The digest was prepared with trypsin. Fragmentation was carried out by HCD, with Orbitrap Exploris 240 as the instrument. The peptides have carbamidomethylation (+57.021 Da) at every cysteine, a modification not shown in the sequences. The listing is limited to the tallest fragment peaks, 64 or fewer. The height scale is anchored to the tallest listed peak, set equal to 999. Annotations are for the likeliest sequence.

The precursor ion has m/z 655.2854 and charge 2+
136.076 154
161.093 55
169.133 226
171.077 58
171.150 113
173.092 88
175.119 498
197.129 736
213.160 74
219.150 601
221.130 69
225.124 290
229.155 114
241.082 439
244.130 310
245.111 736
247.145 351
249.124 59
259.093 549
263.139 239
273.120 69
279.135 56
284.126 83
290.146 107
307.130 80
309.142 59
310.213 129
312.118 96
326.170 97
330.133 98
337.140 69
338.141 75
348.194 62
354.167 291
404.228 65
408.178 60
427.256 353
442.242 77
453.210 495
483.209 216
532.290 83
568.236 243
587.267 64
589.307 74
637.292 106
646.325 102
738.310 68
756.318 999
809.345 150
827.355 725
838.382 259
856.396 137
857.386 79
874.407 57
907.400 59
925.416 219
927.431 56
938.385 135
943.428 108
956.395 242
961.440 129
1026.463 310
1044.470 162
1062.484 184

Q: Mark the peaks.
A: 175.119 y(1) +R, 290.146 y(2) +D, 453.210 y(3) +Y, 568.236 y(4) +D, 756.318 y(6) +TS, 827.355 y(7) +A, 956.395 y(8) +E, 225.124 b(2) +(pyro)-QI, 354.167 b(3) +E, 483.209 b(4) +E, 273.120 y(2)-NH3, 738.310 y(6)-H2O, 809.345 y(7)-H2O, 938.385 y(8)-H2O, 337.140 b(3)-NH3, 197.129 a(2), 326.170 a(3), 173.092 int. AT, 241.082 int. EE-H2O, 259.093 int. EE, 312.118 int. EEA-H2O, 330.133 int. EEA, 136.076 Y immonium

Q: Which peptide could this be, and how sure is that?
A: (pyro)-QIEEATSDYDR
Reliability: 99%
Runners-up: n/a

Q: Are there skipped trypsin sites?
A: No.

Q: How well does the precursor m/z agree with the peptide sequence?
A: The computed m/z is 655.2808; the error is therefore +7.1 ppm.